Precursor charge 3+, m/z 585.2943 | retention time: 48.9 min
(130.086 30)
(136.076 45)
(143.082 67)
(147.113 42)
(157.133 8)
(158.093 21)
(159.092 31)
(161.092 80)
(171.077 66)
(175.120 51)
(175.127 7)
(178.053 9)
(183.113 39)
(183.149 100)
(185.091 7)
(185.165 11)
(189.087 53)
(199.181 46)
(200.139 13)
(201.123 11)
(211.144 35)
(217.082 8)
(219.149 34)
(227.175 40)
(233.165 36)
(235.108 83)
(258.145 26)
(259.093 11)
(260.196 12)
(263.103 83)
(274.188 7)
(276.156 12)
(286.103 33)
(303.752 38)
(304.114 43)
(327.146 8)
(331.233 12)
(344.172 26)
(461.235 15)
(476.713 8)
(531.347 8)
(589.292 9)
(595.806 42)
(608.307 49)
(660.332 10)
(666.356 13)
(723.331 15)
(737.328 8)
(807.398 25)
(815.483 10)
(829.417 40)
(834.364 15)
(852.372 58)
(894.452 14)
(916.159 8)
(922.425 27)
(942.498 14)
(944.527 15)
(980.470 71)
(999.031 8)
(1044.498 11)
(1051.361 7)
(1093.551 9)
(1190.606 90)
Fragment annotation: y1 147.113 | y2 276.156 | y4 461.235 | y5 608.307 | y6 723.331 | y7 852.372 | y8 980.470 | y9 1093.551 | y10 1190.606 | y10++ 595.806 | b2 189.087 | b3 304.114 | y1-NH3 130.086 | y2-H2O 258.145 | y7-H2O 834.364 | b2-H2O 171.077 | b3-H2O 286.103 | a2 161.092
First choice: STDFIPIKEDFGQEK
Match probability: 0.99
Not ruled out: none in contention
Formula: C79H120N18O27
Monoisotopic mass: 1752.8570 Da
Share of listed intensity explained: 40%
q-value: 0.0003
Precursor neutral mass: 1752.861 Da

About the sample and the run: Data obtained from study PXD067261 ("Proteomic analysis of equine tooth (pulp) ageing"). Taxonomy: Equus caballus. Sample conditions: material: dental pulp of cheek tooth; extract: guanidine hydrochloride extract. Peptides were produced with trypsin as the protease. Data acquired on Q Exactive HF.